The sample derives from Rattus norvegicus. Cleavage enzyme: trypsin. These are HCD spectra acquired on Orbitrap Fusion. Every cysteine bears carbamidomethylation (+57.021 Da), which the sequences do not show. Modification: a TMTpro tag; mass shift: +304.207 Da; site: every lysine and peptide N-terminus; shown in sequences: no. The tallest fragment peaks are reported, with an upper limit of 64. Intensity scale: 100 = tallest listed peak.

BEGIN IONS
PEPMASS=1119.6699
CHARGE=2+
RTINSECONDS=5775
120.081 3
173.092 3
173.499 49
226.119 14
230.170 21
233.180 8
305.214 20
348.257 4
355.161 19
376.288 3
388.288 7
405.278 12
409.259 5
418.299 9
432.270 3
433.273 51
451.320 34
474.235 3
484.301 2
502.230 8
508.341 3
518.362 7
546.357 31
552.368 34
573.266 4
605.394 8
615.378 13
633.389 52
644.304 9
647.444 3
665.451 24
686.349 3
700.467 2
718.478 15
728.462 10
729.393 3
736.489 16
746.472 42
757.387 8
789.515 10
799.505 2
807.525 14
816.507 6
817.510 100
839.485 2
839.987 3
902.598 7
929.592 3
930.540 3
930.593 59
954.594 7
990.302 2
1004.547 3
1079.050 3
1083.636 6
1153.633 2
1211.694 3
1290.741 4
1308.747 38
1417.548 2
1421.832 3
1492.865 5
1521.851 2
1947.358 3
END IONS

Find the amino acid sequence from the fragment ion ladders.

The precursor's neutral mass is 2237.325 Da, given m/z 1119.6699 and charge 2+.

Start at 19.018 (water plus a proton) and follow the y series from the C-terminus:
y1 451.320: +432.302 = K(+304.21)
y2 552.368: +101.048 = T
y3 665.451: +113.083 = L/I
y4 736.489: +71.038 = A
y5 807.525: +71.036 = A
y6 954.594: +147.069 = F
y7 1083.636: +129.042 = E
y8 1211.694: +128.058 = Q
y9 1308.747: +97.053 = P
y10 1421.832: +113.085 = L/I
y11 1492.865: +71.033 = A
From the last y ion up to MH+: 745.47 = a stretch that the mass alone does not identify

Reading the b ions from the N-terminus, with a proton (1.007) as the start:
b1 433.273: +432.266 = Q with the terminal +304.21
b2 546.357: +113.084 = L/I
b3 633.389: +87.032 = S
b4 746.472: +113.083 = L/I
b5 817.510: +71.038 = A
b6 930.593: +113.083 = L/I

The peptide matched here is QLSIALPQEFAALTK; its mass is calculated as 2237.328 Da. Caveat: nothing in these steps tells L from I.

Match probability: 99%
Annotation: 120.081 F immonium, 226.119 internal PQ, 305.214 cleaved tag, 355.161 internal PQE, 405.278 a1, 433.273 b1, 451.320 y1, 502.230 internal PQEF, 518.362 a2, 546.357 b2, 552.368 y2, 573.266 internal PQEFA, 605.394 a3, 615.378 b3-18, 633.389 b3, 644.304 internal PQEFAA, 647.444 y3-18, 665.451 y3, 718.478 y4-18, 728.462 b4-18, 736.489 y4, 746.472 b4, 789.515 y5-18, 799.505 b5-18, 807.525 y5, 817.510 b5, 902.598 a6, 930.593 b6, 954.594 y6, 1083.636 y7, 1211.694 y8, 1290.741 y9-18, 1308.747 y9, 1421.832 y10, 1492.865 y11